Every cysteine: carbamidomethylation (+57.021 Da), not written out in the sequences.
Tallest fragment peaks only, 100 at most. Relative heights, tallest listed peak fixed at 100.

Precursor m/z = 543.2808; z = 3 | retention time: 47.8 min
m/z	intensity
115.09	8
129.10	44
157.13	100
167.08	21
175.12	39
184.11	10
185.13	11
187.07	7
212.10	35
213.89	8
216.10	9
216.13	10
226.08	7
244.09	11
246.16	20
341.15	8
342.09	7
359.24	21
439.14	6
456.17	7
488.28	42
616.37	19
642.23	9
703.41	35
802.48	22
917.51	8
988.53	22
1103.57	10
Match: ALPNEDADVSKEIAR
Certainty: 99%
Molecular formula: C68H114N20O26
Calculated monoisotopic mass: 1626.8213 Da
Backbone bonds with an ion: 11 of 14
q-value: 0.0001
Fragment ions: a2 157.13; y1 175.12; internal PN-CO 184.11; b2 185.13; internal DA 187.07; internal PN 212.10; internal NE-CO 216.10; internal SK 216.13; internal NE-H2O 226.08; internal NE 244.09; y2 246.16; internal PNE 341.15; y3 359.24; internal PNED 456.17; y4 488.28; y5 616.37; y6 703.41; y7 802.48; y8 917.51; y9 988.53; y10 1103.57

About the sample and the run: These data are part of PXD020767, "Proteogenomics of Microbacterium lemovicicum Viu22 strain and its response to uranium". Species: Microbacterium sp. LEw-1055. Sample details: strain: Viu22. Digestion protease: trypsin. Mass spectrometer: Q Exactive HF.